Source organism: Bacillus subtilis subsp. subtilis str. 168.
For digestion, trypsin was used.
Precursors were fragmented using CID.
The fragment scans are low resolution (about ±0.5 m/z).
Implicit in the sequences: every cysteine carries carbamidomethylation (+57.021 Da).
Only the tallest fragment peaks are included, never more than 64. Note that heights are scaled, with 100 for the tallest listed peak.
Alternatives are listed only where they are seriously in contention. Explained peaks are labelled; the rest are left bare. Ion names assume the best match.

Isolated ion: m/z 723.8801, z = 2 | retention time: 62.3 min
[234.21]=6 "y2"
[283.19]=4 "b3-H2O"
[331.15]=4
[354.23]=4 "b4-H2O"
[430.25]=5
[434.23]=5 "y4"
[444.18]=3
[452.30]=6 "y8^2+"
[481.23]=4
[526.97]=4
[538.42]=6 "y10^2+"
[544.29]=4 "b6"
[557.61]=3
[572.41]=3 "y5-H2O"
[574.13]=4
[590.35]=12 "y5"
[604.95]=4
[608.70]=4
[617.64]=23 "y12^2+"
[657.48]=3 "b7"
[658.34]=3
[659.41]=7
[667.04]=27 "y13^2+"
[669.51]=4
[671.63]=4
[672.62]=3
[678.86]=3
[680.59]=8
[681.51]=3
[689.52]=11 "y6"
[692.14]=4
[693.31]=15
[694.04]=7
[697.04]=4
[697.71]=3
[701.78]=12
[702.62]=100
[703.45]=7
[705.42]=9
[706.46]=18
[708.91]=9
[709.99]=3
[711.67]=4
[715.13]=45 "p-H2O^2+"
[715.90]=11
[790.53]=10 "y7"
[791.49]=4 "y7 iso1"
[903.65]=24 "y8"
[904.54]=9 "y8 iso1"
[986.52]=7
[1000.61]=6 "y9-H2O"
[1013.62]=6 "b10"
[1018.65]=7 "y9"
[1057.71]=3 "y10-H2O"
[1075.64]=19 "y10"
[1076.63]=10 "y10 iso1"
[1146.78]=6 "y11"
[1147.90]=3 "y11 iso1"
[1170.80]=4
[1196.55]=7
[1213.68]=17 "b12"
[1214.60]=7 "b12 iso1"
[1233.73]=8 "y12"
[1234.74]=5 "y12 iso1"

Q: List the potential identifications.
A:
#1 [+43.0058]-AVSAGDLTVRAESK [90%]

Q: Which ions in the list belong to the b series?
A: b6, b7, b10 and b12.

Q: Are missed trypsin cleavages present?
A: Cleavage did not occur after R10; the total is 1.